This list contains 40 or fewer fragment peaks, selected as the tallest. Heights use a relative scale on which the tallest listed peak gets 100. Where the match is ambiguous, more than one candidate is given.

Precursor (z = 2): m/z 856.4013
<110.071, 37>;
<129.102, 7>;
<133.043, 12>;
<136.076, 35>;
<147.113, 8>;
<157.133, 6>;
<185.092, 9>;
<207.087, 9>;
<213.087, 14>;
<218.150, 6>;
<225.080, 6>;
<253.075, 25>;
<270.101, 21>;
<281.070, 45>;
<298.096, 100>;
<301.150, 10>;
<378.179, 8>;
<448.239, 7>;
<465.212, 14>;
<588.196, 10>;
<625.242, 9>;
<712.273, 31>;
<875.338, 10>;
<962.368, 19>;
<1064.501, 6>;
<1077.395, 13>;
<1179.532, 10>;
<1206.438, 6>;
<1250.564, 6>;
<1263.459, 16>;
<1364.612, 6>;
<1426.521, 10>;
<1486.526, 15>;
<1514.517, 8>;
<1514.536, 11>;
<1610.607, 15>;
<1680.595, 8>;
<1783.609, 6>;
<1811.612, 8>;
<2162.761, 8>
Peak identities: 147.113: y1 +K | 448.239: y4 +EAT | 1064.501: y9 | 1179.532: y10 +D | 1250.564: y11 +A | 1364.612: y12 +N | 129.102: y1-18 | 157.133: a2 | 133.043: imm. C(cam) | 136.076: imm. Y
ID: ALYNADC(cam)QQTVEATK
Chance of being right: 0.90
Modified residues: carbamidomethylation on C7 | Elemental formula: C71H114N20O27S | Theoretical neutral mass: 1710.7883 Da | Mass error: -0.1 ppm | Residues whose order the peaks leave open: A1-Y3, C7-V11, E12-T14

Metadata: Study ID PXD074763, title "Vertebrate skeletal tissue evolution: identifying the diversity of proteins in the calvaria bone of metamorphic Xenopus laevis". Source species: Xenopus laevis. The digesting enzyme was trypsin. Instrument | Q Exactive HF-X. Fragments with a clear isotope pattern were recalculated as singly charged ions.